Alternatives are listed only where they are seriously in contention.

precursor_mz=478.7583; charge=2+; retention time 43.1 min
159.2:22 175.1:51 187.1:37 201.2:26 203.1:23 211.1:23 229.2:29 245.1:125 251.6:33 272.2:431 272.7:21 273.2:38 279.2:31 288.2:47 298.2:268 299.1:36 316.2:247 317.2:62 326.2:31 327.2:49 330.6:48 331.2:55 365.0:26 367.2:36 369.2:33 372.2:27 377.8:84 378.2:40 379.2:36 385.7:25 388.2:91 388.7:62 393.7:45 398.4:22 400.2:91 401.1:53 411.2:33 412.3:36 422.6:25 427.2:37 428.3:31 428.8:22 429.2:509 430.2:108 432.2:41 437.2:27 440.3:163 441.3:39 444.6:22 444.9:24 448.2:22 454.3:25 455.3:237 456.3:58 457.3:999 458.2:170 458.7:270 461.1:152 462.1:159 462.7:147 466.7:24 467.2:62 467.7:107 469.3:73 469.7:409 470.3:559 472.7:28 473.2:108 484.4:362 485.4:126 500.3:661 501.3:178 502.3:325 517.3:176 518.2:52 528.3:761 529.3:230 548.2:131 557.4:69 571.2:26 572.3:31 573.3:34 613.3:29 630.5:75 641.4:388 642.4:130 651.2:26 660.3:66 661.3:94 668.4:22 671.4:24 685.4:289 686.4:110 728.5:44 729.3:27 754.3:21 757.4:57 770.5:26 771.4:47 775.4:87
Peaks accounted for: 457.3 [y4], 528.3 [y5], 500.3 [b5], 429.2 [b4], 272.2 [y2], 469.7 [parent-H2O²⁺], 641.4 [y6], 685.4 [b7], 298.2 [b3-H2O], 316.2 [b3], 529.3 [y5 13C], 501.3 [b5 13C], 458.2 [y4 13C], 642.4 [y6 13C], 686.4 [b7 13C], 430.2 [b4 13C], 400.2 [y3], 377.8 [y7²⁺], 557.4 [b6], 288.2 [a3], 203.1 [b2]
Suggested sequence: DSLLAGQPR (confidence 0.99)
Mods: none; Chemical formula: C40H69N13O14; Matched intensity: 52%; Bonds covered: 6 of 8; Protein: phosphoenolpyruvate carboxylase (AB1Y20_013305, A0AB34IN59); Position in protein: 878-886; Organism: Prymnesium parvum

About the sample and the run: Organism: Prymnesium parvum. Proteins were digested with trypsin. Note that the data were acquired on Orbitrap Fusion with CID fragmentation. Low-resolution MS/MS; allow 0.5 m/z on fragment masses.